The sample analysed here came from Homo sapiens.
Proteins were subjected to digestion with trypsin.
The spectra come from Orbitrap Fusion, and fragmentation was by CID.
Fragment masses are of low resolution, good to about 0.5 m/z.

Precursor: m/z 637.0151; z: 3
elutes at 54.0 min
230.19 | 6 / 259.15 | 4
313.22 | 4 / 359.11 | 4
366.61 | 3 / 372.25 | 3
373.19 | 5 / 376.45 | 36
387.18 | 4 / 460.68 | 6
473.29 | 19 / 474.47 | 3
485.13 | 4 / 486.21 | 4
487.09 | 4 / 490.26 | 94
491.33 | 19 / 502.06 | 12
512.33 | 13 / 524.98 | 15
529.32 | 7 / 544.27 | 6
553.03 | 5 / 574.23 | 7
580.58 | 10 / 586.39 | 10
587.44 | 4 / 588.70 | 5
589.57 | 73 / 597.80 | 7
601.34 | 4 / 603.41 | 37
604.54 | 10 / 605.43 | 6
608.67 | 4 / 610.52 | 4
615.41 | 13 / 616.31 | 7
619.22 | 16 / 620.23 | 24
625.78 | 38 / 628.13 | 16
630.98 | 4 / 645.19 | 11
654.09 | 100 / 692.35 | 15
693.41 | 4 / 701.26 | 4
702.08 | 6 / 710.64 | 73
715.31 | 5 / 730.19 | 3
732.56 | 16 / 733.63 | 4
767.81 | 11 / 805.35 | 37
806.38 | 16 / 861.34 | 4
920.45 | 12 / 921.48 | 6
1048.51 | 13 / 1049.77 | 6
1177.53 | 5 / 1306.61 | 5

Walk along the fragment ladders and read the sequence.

Neutral precursor mass: 1908.023 Da, from m/z 637.0151 at charge 3+.

The y ladder begins at 19.018 (water plus a proton) and is read from the C-terminus:
y1 376.45: +357.43 = K(+229.16)
y2 490.26: +113.81 = N
y3 603.41: +113.15 = L/I
y4 732.56: +129.15 = E
y5 861.34: +128.78 = E
From the end of the y ladder to the whole peptide (MH+): 1047.69 = residues not identified by this step

b series, reading in from the N-terminus, initial value a proton (1.007):
b1 359.11: +358.10 = E with the terminal +229.16
b? 529.32: +170.21 = a mass that would fit A + V, or G + L/I
b? 692.35: +163.03 = Y
b? 805.35: +113.00 = L/I
b? 920.45: +115.10 = D
b? 1048.51: +128.06 = Q
b? 1177.53: +129.02 = E
b? 1306.61: +129.08 = E
From the last b ion to the whole peptide (MH+ - H2O): 584.41 = residues not identified by this step

Combined: [+229.1629]-E(170.21 Da)YLDQEELNK[+229.1629]. These steps give only the mass of each gap. Read L as L or I.

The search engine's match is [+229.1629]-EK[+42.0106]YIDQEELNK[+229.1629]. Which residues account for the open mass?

- K[+42.0106]: calculated 170.106, observed 170.21
Total: 1908.025 Da calculated, 1908.023 Da from the precursor.

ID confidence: 99%
Marked peaks:
- b1+, 359.11
- y1+, 376.45
- b5++, 460.68
- y2-NH3+, 473.29
- y2-NH3+ iso1, 474.47
- y2+, 490.26
- y2+ iso1, 491.33
- b2-NH3+, 512.33
- b6++, 524.98
- b2+, 529.32
- y7++, 553.03
- b7-H2O++ or b7-NH3++, 580.58
- y3-NH3+, 586.39
- y3-NH3+ iso1, 587.44
- b7++, 589.57
- y3+, 603.41
- y3+ iso1, 604.54
- b8-H2O++ or b8-NH3++, 645.19
- b8++, 654.09
- b3+, 692.35
- b3+ iso1, 693.41
- b9++, 710.64
- y4+, 732.56
- y4+ iso1, 733.63
- b10++, 767.81
- b4+, 805.35
- b4+ iso1, 806.38
- y5+, 861.34
- b5+, 920.45
- b5+ iso1, 921.48
- b6+, 1048.51
- b7+, 1177.53
- b8+, 1306.61